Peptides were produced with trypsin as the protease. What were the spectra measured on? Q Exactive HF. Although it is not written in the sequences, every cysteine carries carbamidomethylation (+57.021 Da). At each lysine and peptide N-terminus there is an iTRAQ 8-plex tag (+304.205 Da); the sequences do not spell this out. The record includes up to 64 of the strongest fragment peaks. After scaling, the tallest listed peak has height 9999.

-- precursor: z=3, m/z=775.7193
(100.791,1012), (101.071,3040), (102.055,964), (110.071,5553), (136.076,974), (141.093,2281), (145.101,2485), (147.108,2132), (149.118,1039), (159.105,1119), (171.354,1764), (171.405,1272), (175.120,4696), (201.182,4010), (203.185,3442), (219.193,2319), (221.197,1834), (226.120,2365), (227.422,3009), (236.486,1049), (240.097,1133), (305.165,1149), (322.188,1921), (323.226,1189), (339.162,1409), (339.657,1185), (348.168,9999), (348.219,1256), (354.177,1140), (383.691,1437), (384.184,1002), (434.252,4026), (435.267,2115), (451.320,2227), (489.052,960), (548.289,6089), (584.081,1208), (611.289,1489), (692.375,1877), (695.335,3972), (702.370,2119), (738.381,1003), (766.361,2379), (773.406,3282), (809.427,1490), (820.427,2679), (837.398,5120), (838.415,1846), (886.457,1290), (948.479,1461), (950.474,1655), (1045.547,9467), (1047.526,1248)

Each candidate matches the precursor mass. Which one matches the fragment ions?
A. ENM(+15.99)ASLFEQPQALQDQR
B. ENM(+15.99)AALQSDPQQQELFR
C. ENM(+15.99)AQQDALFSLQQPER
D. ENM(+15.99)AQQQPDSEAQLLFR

Final answer: B, ENM(+15.99)AALQSDPQQQELFR. Matches among the b and y ions: 5 for A, 13 for B, 5 for C and 7 for D.

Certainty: secure, 99%
Labelled peaks: 175.120: y1, 322.188: y2, 435.267: y3, 692.375: y5, 820.427: y6, 948.479: y7, 1045.547: y8, 434.252: b1, 548.289: b2, 695.335: b3, 766.361: b4, 837.398: b5, 950.474: b6, 305.165: y2-17, 702.370: b4-64, 773.406: b5-64, 354.177: int PQQ, 101.071: Q immonium, 102.055: E immonium